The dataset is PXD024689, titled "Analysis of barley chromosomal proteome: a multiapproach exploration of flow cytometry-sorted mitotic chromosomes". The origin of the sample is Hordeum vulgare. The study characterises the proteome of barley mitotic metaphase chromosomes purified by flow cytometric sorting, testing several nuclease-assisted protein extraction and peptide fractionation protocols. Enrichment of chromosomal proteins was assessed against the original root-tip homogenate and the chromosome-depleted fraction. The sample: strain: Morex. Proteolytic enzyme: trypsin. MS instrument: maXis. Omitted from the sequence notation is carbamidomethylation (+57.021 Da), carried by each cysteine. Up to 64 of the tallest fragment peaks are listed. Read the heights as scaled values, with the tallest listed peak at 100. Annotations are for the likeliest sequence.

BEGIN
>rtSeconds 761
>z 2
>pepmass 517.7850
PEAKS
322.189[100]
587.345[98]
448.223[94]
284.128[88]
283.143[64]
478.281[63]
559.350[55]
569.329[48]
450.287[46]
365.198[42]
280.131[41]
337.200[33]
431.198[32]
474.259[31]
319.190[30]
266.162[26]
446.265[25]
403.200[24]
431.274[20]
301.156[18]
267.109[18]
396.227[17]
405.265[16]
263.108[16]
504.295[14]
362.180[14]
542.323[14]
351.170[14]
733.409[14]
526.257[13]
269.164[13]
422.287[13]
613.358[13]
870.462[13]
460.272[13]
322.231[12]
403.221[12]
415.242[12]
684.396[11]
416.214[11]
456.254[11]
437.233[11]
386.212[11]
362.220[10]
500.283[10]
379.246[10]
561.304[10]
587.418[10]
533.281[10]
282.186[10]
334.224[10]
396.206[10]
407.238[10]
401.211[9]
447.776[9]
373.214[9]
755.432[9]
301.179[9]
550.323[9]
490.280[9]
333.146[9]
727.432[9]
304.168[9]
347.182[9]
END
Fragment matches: 280.131 is y2 +NF, 351.170 is y3 +A, 448.223 is y4 +P, 561.304 is y5 +L, 266.162 is b2 +HK, 337.200 is b3 +A, 474.259 is b4 +H, 587.345 is b5 +L, 684.396 is b6 +P, 755.432 is b7 +A, 431.198 is y4-NH3, 319.190 is b3-H2O, 456.254 is b4-H2O, 569.329 is b5-H2O, 446.265 is a4, 559.350 is a5, 283.143 is int PAN, 322.189 is int AHL, 396.227 is int LPAN, 450.287 is int KAHL
First choice: HKAHLPANF, near certain
Formula: C48H71N15O11
Monoisotopic mass: 1033.5457 Da
Precursor error: +9.4 ppm
Share of listed intensity explained: 54%
Measured neutral mass: 1033.555 Da
Peptide ends: one end was not made by the enzyme